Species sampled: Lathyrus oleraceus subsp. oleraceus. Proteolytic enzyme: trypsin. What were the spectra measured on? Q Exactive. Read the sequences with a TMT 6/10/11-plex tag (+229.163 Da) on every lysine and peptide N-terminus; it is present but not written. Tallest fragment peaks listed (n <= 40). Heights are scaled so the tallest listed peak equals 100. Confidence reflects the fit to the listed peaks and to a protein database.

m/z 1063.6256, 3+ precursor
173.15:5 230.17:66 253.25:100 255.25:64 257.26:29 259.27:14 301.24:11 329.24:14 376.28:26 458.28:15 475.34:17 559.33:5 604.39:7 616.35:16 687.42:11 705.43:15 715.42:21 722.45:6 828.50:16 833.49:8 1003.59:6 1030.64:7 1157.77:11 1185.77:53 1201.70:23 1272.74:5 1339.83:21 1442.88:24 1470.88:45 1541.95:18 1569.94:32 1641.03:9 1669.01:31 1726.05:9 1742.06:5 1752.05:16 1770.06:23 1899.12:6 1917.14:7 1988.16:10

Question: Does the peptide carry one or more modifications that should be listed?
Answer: No, none to report.

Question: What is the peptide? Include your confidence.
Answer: VETGVIKPGMVVTFAPTGLQTEVK
Match probability: 99%

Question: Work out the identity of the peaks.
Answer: [(376.28, "y1+"), (475.34, "y2+"), (604.39, "y3+"), (705.43, "y4+"), (833.49, "y5+"), (1003.59, "y7+"), (1201.70, "y9+"), (1272.74, "y10+"), (329.24, "b1+"), (458.28, "b2+"), (559.33, "b3+"), (616.35, "b4+"), (715.42, "b5+"), (828.50, "b6+"), (1185.77, "b7+"), (1339.83, "b9+"), (1470.88, "b10+"), (1569.94, "b11+"), (1669.01, "b12+"), (1770.06, "b13+"), (1917.14, "b14+"), (1988.16, "b15+"), (687.42, "y4-H2O+"), (1752.05, "b13-H2O+"), (1899.12, "b14-H2O+"), (301.24, "a1+"), (1157.77, "a7+"), (1442.88, "a10+"), (1541.95, "a11+"), (1641.03, "a12+"), (1742.06, "a13+"), (230.17, "intact tag")]

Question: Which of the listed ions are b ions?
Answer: b1, b2, b3, b4, b5, b6, b7, b9, b10, b11, b12, b13, b14 and b15.

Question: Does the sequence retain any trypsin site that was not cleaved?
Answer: There are none.

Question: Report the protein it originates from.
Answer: Elongation factor 1-alpha (KIW84_065173, A0A9D4WEL5, Pisum sativum), residues 255 to 278 (other genes whose proteins hold it: 2).

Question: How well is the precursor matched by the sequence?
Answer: We calculate m/z 1063.6239, so the error is +1.6 ppm.